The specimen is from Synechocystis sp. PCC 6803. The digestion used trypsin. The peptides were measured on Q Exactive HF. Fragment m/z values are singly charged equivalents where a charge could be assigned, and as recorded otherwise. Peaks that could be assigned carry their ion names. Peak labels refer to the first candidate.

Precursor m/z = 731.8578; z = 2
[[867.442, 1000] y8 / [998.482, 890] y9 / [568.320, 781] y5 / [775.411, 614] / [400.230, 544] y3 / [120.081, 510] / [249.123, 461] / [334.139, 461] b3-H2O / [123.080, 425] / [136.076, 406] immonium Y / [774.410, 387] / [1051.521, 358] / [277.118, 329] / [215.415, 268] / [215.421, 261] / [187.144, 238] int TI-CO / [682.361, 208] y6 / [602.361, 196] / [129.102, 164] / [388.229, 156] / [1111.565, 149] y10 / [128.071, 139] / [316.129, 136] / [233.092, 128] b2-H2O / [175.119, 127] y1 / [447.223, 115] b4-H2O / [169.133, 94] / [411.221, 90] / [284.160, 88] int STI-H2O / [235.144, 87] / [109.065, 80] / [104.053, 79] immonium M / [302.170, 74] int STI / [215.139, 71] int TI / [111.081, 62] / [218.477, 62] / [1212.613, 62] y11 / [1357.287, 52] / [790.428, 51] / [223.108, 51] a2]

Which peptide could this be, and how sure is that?
YSTIMGQNPAPQR
Confidence: 99%

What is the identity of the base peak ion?
m/z 867.442 is assigned as y8, that is, the last 8 residues (GQNPAPQR), charge 1+.

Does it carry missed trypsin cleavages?
No site was missed.